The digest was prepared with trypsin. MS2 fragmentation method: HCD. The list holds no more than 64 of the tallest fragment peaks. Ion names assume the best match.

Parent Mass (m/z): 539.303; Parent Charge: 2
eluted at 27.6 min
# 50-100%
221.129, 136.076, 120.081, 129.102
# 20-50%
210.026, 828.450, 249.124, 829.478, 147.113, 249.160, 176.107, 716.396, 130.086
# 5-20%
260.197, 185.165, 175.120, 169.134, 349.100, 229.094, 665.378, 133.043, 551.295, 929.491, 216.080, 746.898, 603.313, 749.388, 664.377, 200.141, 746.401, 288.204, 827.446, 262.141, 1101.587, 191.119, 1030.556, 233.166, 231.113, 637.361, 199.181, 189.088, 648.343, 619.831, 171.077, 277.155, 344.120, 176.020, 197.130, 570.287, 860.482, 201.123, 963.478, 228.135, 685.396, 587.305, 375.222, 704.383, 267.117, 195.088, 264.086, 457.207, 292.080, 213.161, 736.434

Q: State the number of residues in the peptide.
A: It contains 9 residues.

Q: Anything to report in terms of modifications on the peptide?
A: Nope.

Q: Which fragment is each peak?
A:
120.081 → imm(F)
129.102 → y1-H2O
130.086 → y1-NH3
147.113 → y1
221.129 → a2
231.113 → b2-H2O
249.124 → b2
260.197 → y2
344.120 → int(NND)
375.222 → y3
457.207 → int(INND)
603.313 → y5
716.396 → y6
829.478 → y7

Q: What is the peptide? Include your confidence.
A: TFIINNDIK
Est. probability: 99%